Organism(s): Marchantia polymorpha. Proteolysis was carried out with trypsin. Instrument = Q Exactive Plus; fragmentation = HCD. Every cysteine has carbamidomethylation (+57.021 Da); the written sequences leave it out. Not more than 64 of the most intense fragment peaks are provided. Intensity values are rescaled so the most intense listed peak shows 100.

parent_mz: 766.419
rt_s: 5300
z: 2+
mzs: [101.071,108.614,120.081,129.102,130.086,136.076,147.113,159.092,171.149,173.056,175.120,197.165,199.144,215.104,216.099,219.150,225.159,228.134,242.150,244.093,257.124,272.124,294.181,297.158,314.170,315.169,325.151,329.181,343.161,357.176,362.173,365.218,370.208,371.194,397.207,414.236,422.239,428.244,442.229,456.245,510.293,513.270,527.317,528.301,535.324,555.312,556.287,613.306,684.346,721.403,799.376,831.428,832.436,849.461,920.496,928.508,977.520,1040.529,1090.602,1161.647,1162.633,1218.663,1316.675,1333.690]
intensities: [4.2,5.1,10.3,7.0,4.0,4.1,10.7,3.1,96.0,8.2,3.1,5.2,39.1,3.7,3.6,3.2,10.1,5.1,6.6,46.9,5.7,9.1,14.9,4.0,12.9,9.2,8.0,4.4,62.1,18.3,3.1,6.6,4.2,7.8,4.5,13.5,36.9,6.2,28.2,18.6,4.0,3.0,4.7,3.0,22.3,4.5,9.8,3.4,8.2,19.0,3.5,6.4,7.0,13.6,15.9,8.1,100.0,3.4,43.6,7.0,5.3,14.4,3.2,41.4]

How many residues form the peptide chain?
A total of 15 residues.

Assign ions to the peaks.
- 101.071: immonium Q
- 120.081: immonium F
- 129.102: y1-H2O
- 130.086: y1-NH3
- 147.113: y1
- 159.092: immonium W
- 171.149: a2
- 173.056: internal DG
- 199.144: b2
- 215.104: internal VD
- 242.150: internal GAI
- 244.093: internal DGA
- 257.124: internal GAQ
- 272.124: internal VDG
- 294.181: y2
- 314.170: b3
- 343.161: internal VDGA
- 357.176: internal DGAI
- 365.218: y3
- 370.208: internal IGAQ
- 371.194: b4
- 414.236: a5
- 422.239: y4
- 442.229: b5
- 527.317: a6
- 535.324: y5
- 555.312: b6
- 721.403: y6
- 832.436: y7-NH3
- 849.461: y7
- 920.496: y8
- 977.520: y9
- 1090.602: y10
- 1161.647: y11
- 1218.663: y12
- 1333.690: y13

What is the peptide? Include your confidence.
VVDGAIGAQWLGAFK
Assignment confidence: almost certain, 99%
Other candidates: nothing close

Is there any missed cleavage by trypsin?
No missed cleavages.

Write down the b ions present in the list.
b2, b3, b4, b5 and b6.